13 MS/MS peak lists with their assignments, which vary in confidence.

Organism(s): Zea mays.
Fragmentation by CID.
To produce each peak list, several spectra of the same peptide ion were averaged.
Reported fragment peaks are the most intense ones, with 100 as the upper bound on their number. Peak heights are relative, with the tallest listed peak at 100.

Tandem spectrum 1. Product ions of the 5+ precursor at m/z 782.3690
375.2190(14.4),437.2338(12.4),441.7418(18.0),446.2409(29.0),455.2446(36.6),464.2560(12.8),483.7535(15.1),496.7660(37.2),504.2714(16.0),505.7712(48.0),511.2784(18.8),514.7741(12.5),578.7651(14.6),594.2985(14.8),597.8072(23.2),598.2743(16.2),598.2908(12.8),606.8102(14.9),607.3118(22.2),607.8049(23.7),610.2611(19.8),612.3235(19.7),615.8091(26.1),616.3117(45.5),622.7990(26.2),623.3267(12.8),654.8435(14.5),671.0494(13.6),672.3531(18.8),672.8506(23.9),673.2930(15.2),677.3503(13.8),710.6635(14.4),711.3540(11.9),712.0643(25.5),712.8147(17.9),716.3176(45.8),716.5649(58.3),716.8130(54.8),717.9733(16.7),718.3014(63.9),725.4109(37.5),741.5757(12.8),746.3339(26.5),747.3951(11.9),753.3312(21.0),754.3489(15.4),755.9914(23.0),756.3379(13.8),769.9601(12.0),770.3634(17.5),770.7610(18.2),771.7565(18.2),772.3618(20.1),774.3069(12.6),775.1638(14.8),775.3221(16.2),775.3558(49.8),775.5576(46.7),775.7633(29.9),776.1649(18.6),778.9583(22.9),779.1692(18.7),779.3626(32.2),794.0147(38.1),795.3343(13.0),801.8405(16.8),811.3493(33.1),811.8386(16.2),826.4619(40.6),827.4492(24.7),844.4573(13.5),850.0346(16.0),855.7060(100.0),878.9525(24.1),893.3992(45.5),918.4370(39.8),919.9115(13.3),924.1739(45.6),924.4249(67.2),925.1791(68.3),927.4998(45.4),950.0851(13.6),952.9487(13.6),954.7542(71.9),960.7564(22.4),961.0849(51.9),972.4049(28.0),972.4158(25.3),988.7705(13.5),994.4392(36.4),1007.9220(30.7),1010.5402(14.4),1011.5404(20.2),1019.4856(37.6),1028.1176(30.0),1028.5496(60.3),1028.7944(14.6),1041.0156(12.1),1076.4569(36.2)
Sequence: (+42.01)-TIAKGPDTTTW(+15.99)IWNLHADAHDFDSHTGDLEEISR 80%; or TIAK(+42.01)GPDTTTWIW(+15.99)NLHADAHDFDSHTGDLEEISR 5%
The fragments leave the site open.
Assigned peaks (top candidate): 375.2190 [y3]; 504.2714 [y4]; 918.4370 [y8]; 1019.4856 [y9]; 578.7651 [y10++]; 753.3312 [y13++]; 610.2611 [y16+++]; 972.4158 [y17++]; 1007.9220 [y18++]; 1076.4569 [y19++]; 717.9733 [y19+++]; 855.7060 [y22+++]; 893.3992 [y23+++]; 960.7564 [y24+++]; 994.4392 [y25+++]; 1028.1176 [y26+++]; 927.4998 [b9]; 464.2560 [b9++]; 1028.5496 [b10]; 514.7741 [b10++]; 615.8091 [b11++]; 672.3531 [b12++]; 878.9525 [b15++]; 616.3117 [y5-NH3]; 801.8405 [y14-H2O++]; 455.2446 [b9-H2O++]; 1010.5402 [b10-H2O]; 505.7712 [b10-H2O++]; 606.8102 [b11-H2O++]; 778.9583 [precursor-NH3^5]; 718.3014 [PDTTTW(+15.99) internal]; 607.3118 [b11-H2O++ isotope]; 607.8049 [b11-H2O++ 2nd isotope]; 672.8506 [b12++ isotope]; 779.1692 [precursor-NH3^5 isotope]; 779.3626 [precursor-NH3^5 2nd isotope]; 961.0849 [y24+++ isotope]

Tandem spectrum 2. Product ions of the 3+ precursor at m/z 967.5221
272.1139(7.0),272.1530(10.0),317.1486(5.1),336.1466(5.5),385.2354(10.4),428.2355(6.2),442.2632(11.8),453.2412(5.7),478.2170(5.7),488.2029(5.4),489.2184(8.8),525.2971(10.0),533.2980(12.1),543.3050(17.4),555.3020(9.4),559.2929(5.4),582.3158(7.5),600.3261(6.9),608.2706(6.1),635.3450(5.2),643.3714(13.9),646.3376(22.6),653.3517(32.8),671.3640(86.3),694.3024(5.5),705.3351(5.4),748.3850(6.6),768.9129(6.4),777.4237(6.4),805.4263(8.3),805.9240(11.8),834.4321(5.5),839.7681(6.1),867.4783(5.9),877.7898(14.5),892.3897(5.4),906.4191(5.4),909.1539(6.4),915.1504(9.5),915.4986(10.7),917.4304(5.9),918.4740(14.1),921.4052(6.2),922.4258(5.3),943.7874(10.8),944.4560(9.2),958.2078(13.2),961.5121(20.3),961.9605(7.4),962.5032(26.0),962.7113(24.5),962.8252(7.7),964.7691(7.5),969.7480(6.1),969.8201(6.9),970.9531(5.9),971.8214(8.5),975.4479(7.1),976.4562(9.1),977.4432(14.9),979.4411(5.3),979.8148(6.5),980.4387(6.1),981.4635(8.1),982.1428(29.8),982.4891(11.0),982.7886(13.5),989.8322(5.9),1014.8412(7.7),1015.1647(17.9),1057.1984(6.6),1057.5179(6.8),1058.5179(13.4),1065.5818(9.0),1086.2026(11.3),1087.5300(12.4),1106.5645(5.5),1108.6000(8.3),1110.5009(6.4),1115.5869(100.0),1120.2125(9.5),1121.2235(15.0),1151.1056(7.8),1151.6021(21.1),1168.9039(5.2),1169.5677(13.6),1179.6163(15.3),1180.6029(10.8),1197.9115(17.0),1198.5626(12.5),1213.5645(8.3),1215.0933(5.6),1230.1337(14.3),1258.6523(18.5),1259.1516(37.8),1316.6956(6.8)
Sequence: SALLGTGAPPSRPLSFGPEPTPQITPSPK 90%
Assigned peaks: 428.2355 [y4]; 867.4783 [y8]; 1065.5818 [y10]; 533.2980 [y10++]; 646.3376 [y12++]; 748.3850 [y14++]; 1115.5869 [y21++]; 1151.1056 [y22++]; 1179.6163 [y23++]; 1230.1337 [y24++]; 1258.6523 [y25++]; 272.1530 [b3]; 385.2354 [b4]; 442.2632 [b5]; 543.3050 [b6]; 600.3261 [b7]; 671.3640 [b8]; 1108.6000 [b12]; 805.4263 [b17++]; 918.4740 [b19++]; 1106.5645 [y21-H2O++]; 525.2971 [b6-H2O]; 582.3158 [b7-H2O]; 653.3517 [b8-H2O]; 1057.5179 [b22-NH3++]; 643.3714 [a8]; 961.5121 [precursor-H2O+++]; 805.9240 [b17++ isotope]; 1259.1516 [y25++ isotope]

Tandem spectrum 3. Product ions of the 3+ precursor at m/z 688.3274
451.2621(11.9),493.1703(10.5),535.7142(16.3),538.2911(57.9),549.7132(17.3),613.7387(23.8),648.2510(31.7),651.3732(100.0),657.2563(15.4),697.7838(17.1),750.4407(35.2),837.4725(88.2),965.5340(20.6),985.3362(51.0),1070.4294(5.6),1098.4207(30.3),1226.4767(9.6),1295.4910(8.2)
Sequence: TDNSHAEDDLQSVISYLR 90%
Assigned peaks: 451.2621 [y3]; 538.2911 [y4]; 651.3732 [y5]; 750.4407 [y6]; 837.4725 [y7]; 965.5340 [y8]; 985.3362 [b9]; 493.1703 [b9++]; 1098.4207 [b10]; 549.7132 [b10++]; 1226.4767 [b11]; 613.7387 [b11++]; 657.2563 [b12++]; 1295.4910 [b12-H2O]; 648.2510 [b12-H2O++]; 697.7838 [b13-H2O++]; 1070.4294 [a10]

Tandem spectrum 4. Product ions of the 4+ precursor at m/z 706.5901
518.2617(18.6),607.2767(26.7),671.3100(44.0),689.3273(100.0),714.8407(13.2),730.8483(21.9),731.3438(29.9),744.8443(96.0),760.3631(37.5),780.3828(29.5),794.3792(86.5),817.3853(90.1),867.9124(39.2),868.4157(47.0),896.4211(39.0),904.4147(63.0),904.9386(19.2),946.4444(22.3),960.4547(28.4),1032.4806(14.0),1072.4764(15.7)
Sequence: SGPYGHIFRPDNFVFGQSGAGNNWAK 90%
Assigned peaks: 518.2617 [y4]; 689.3273 [y6]; 760.3631 [y7]; 817.3853 [y8]; 904.4147 [y9]; 1032.4806 [y10]; 671.3100 [b12++]; 744.8443 [b13++]; 794.3792 [b14++]; 867.9124 [b15++]; 896.4211 [b16++]; 960.4547 [b17++]; 731.3438 [b21+++]; 1072.4764 [y11-NH3]; 868.4157 [b15++ isotope]

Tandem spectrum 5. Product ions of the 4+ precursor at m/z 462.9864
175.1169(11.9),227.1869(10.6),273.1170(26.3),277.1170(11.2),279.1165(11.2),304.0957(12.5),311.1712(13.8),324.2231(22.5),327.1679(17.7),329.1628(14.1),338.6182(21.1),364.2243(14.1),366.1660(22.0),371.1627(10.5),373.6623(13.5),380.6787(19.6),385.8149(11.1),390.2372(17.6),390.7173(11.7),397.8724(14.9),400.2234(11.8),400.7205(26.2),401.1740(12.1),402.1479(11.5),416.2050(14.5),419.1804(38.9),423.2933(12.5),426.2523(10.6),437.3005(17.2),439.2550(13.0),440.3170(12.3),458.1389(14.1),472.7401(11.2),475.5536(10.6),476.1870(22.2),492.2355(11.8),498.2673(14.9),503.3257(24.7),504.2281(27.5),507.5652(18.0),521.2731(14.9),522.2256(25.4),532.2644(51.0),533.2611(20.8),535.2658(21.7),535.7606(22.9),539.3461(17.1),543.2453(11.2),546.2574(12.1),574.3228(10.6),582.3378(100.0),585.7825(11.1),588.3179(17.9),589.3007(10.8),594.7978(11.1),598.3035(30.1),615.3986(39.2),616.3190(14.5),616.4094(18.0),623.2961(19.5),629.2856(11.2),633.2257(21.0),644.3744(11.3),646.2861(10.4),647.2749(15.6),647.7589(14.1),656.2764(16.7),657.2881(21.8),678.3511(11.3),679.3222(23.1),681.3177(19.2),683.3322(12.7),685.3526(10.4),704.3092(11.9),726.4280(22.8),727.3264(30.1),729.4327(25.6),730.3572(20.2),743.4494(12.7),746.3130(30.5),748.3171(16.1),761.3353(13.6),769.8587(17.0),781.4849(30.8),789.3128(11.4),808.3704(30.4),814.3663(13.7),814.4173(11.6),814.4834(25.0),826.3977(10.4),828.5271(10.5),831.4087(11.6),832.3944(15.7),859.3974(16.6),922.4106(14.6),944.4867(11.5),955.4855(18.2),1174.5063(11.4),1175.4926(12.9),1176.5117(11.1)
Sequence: TPILLHDHNEFLEDR 99%
Assigned peaks: 175.1169 [y1]; 419.1804 [y3]; 532.2644 [y4]; 679.3222 [y5]; 808.3704 [y6]; 922.4106 [y7]; 1174.5063 [y9]; 656.2764 [y10++]; 475.5536 [y11+++]; 521.2731 [b9++]; 585.7825 [b10++]; 273.1170 [y2-NH3]; 401.1740 [y3-H2O]; 402.1479 [y3-NH3]; 647.2749 [y10-H2O++]; 647.7589 [y10-NH3++]; 704.3092 [y11-NH3++]; 533.2611 [y4 isotope]; 1175.4926 [y9 isotope]; 1176.5117 [y9 2nd isotope]

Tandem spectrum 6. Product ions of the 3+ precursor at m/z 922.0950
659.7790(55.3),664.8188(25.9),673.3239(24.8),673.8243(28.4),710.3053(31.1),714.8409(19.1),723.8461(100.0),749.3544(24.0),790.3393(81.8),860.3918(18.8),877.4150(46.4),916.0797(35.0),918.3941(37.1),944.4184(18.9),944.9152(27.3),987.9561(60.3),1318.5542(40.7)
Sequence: QHGAQAGVQPAAGTATPSSEGAPGENMSR 90%
Assigned peaks: 790.3393 [y7]; 918.3941 [y9]; 1318.5542 [y13]; 659.7790 [y13++]; 710.3053 [y14++]; 944.4184 [y20++]; 749.3544 [b8]; 877.4150 [b9]; 673.3239 [b15++]; 723.8461 [b16++]; 987.9561 [b22++]; 664.8188 [b15-NH3++]; 714.8409 [b16-H2O++]; 916.0797 [precursor-H2O+++]; 673.8243 [b15++ isotope]; 944.9152 [y20++ isotope]

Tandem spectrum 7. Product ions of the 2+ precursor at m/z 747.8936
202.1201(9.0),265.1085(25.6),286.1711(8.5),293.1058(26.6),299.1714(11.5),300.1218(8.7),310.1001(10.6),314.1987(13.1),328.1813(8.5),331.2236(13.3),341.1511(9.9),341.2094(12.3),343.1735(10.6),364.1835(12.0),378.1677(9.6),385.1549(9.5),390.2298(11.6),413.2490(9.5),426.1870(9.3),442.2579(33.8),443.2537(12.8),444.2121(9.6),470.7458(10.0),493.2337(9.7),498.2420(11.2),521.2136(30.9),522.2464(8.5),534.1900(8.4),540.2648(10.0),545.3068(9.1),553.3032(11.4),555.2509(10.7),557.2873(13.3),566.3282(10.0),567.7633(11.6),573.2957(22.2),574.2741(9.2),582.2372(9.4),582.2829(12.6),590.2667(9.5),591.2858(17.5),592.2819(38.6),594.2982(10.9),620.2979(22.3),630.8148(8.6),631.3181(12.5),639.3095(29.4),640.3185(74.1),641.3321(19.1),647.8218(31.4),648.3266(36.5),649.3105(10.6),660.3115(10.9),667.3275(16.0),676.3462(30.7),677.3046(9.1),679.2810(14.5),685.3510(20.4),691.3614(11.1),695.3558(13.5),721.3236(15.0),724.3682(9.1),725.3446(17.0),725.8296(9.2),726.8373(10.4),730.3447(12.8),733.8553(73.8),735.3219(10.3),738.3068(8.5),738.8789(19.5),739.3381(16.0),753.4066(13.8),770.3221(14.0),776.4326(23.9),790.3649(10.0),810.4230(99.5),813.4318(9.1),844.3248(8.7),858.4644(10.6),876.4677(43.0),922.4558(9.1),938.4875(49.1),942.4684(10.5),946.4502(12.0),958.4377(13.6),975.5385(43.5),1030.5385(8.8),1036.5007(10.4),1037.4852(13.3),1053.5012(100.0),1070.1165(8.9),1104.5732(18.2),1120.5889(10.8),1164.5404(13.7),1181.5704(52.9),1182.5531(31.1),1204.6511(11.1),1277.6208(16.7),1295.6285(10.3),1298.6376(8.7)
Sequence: SLLQDQGISYATAK 99%
Assigned peaks: 390.2298 [y4]; 553.3032 [y5]; 640.3185 [y6]; 753.4066 [y7]; 810.4230 [y8]; 938.4875 [y9]; 1053.5012 [y10]; 1181.5704 [y11]; 591.2858 [y11++]; 647.8218 [y12++]; 314.1987 [b3]; 442.2579 [b4]; 557.2873 [b5]; 685.3510 [b6]; 942.4684 [b9]; 1277.6208 [b12]; 1036.5007 [y10-NH3]; 1164.5404 [y11-NH3]; 582.2829 [y11-H2O++]; 639.3095 [y12-NH3++]; 695.3558 [y13-H2O++]; 540.2648 [b5-NH3]; 667.3275 [b6-H2O]; 724.3682 [b7-H2O]; 725.3446 [b7-NH3]; 738.8789 [precursor-H2O++]; 299.1714 [QGI internal]; 364.1835 [ISY internal]; 443.2537 [b4 isotope]; 641.3321 [y6 isotope]; 648.3266 [y12++ isotope]

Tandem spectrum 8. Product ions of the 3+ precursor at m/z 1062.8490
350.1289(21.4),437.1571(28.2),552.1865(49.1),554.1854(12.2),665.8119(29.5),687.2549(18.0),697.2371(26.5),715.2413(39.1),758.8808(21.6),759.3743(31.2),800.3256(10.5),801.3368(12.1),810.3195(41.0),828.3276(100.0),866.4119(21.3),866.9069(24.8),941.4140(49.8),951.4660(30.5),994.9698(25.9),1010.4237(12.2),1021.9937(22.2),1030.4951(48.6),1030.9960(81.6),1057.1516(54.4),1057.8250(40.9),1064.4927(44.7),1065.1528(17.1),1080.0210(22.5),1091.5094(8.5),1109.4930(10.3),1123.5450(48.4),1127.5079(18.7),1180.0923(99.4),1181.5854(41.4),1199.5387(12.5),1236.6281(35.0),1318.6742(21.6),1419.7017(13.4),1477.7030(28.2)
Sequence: SFDSDYILSVASGITDGKPSNNEASLIEEK 90%
Assigned peaks: 665.8119 [y12++]; 866.4119 [y16++]; 951.4660 [y18++]; 994.9698 [y19++]; 1030.4951 [y20++]; 1080.0210 [y21++]; 1123.5450 [y22++]; 1180.0923 [y23++]; 1236.6281 [y24++]; 350.1289 [b3]; 437.1571 [b4]; 552.1865 [b5]; 715.2413 [b6]; 828.3276 [b7]; 941.4140 [b8]; 1127.5079 [b10]; 1199.5387 [b23++]; 1021.9937 [y20-NH3++]; 697.2371 [b6-H2O]; 810.3195 [b7-H2O]; 1010.4237 [b9-H2O]; 1109.4930 [b10-H2O]; 687.2549 [a6]; 800.3256 [a7]; 1057.1516 [precursor-NH3+++]; 866.9069 [y16++ isotope]; 1030.9960 [y20++ isotope]

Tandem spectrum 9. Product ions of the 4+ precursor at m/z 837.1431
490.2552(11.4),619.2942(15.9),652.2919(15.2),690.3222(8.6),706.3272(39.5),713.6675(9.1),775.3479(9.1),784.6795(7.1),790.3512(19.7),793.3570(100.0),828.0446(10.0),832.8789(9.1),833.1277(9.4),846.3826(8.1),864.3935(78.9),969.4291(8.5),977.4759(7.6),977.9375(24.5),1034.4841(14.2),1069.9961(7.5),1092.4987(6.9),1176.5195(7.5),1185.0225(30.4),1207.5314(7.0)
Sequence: QQLVHDDLLFHYSDQDLADDLASSEESVR 90%
Assigned peaks: 490.2552 [y4]; 619.2942 [y5]; 706.3272 [y6]; 793.3570 [y7]; 864.3935 [y8]; 977.4759 [y9]; 1092.4987 [y10]; 1207.5314 [y11]; 977.9375 [b16++]; 652.2919 [b16+++]; 1034.4841 [b17++]; 1069.9961 [b18++]; 713.6675 [b18+++]; 1185.0225 [b20++]; 790.3512 [b20+++]; 828.0446 [b21+++]; 775.3479 [y7-H2O]; 846.3826 [y8-H2O]; 969.4291 [b16-NH3++]; 832.8789 [precursor-NH3++++]; 833.1277 [precursor-NH3++++ isotope]

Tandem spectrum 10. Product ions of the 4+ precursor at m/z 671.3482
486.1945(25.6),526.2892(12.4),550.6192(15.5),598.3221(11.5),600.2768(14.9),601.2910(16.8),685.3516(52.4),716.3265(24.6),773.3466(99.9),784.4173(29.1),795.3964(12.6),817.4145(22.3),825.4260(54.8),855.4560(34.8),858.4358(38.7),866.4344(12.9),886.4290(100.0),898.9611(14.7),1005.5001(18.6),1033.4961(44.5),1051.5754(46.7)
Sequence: RAEPFDGIFPQMELPVAVSSQVHK 90%
Assigned peaks: 598.3221 [y5]; 685.3516 [y6]; 784.4173 [y7]; 855.4560 [y8]; 1051.5754 [y10]; 526.2892 [y10++]; 825.4260 [y15++]; 550.6192 [y15+++]; 898.9611 [y16++]; 716.3265 [b6]; 773.3466 [b7]; 886.4290 [b8]; 1033.4961 [b9]; 858.4358 [a8]; 1005.5001 [a9]; 486.1945 [PQME internal]

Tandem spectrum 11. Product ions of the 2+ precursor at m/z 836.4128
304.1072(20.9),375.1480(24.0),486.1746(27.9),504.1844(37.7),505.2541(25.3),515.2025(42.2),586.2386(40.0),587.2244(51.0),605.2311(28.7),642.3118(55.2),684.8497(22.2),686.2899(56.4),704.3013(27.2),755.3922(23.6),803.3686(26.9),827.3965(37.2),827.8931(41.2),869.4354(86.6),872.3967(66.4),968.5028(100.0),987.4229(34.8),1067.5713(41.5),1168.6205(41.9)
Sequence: TSDAETVVNIHAASEK 99%
Assigned peaks: 505.2541 [y5]; 642.3118 [y6]; 755.3922 [y7]; 869.4354 [y8]; 968.5028 [y9]; 1067.5713 [y10]; 1168.6205 [y11]; 684.8497 [y13++]; 304.1072 [b3]; 375.1480 [b4]; 504.1844 [b5]; 605.2311 [b6]; 704.3013 [b7]; 803.3686 [b8]; 486.1746 [b5-H2O]; 587.2244 [b6-H2O]; 686.2899 [b7-H2O]; 827.3965 [precursor-H2O++]; 827.8931 [precursor-NH3++]

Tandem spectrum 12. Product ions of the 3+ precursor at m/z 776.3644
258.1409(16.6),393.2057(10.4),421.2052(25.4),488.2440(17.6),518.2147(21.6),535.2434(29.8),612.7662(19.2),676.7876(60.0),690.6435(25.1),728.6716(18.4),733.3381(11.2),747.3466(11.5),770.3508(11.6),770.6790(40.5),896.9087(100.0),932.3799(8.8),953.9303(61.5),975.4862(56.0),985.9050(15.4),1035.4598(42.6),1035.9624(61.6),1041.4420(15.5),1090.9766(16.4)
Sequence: SGLYNPTEHSHEPSSESELVK 90%
Assigned peaks: 975.4862 [y9]; 488.2440 [y9++]; 896.9087 [y16++]; 953.9303 [y17++]; 1035.4598 [y18++]; 690.6435 [y18+++]; 747.3466 [y20+++]; 258.1409 [b3]; 421.2052 [b4]; 535.2434 [b5]; 733.3381 [b7]; 676.7876 [b12++]; 1041.4420 [b19++]; 1090.9766 [b20++]; 518.2147 [b5-NH3]; 393.2057 [a4]; 770.3508 [precursor-H2O+++]; 770.6790 [precursor-NH3+++]; 1035.9624 [y18++ isotope]

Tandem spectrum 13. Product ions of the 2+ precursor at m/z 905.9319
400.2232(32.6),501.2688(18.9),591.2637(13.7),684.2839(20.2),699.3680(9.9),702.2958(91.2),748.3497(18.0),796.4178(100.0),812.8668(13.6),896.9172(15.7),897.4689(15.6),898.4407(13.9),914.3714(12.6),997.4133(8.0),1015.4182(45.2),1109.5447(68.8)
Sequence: SVESGGGQPDTPPTTPQR 90%
Assigned peaks: 400.2232 [y3]; 501.2688 [y4]; 699.3680 [y6]; 796.4178 [y7]; 897.4689 [y8]; 1109.5447 [y10]; 748.3497 [y15++]; 812.8668 [y16++]; 702.2958 [b8]; 914.3714 [b10]; 1015.4182 [b11]; 684.2839 [b8-H2O]; 997.4133 [b11-H2O]; 896.9172 [precursor-H2O++]